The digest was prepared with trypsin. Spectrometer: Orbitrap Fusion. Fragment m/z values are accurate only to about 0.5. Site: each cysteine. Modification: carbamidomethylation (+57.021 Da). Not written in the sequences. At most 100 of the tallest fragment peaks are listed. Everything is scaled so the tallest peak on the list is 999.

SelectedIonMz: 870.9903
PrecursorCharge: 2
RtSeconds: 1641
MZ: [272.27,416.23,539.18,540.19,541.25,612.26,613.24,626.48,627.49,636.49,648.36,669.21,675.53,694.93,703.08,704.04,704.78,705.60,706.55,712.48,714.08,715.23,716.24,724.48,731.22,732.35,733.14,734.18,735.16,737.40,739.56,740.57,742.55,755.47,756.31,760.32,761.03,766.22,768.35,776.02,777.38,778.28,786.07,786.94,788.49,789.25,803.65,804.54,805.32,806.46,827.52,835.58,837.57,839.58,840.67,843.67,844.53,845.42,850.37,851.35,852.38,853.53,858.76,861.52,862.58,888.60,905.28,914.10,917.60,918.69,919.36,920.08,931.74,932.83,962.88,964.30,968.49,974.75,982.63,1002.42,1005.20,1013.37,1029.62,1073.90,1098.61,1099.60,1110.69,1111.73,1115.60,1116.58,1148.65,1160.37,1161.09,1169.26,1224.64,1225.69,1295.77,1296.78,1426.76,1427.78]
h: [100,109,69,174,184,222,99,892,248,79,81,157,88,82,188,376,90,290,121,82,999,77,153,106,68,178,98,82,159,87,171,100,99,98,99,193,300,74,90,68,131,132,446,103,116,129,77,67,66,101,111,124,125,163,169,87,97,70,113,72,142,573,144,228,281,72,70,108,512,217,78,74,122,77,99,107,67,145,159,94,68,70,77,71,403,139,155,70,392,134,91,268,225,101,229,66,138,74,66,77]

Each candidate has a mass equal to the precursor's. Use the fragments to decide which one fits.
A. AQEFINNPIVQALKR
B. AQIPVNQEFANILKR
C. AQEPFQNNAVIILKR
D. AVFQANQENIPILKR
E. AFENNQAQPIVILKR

Result: D, AVFQANQENIPILKR. b and y ions with a match: 7 for A, 6 for B, 4 for C, 16 for D and 3 for E.

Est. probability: 99%
Annotated peaks:
416.23  y3
626.48  y5
627.49  y5 iso1
648.36  y11++
712.48  y12++
739.56  y6
740.57  y6 iso1
786.07  y13++
835.58  y14++ or y7-H2O
853.53  y7
888.60  b8
982.63  y8
1002.42  b9
1098.61  b10-NH3
1099.60  b10-NH3 iso1
1110.69  y9
1111.73  y9 iso1
1115.60  b10
1116.58  b10 iso1
1224.64  y10
1225.69  y10 iso1
1295.77  y11
1296.78  y11 iso1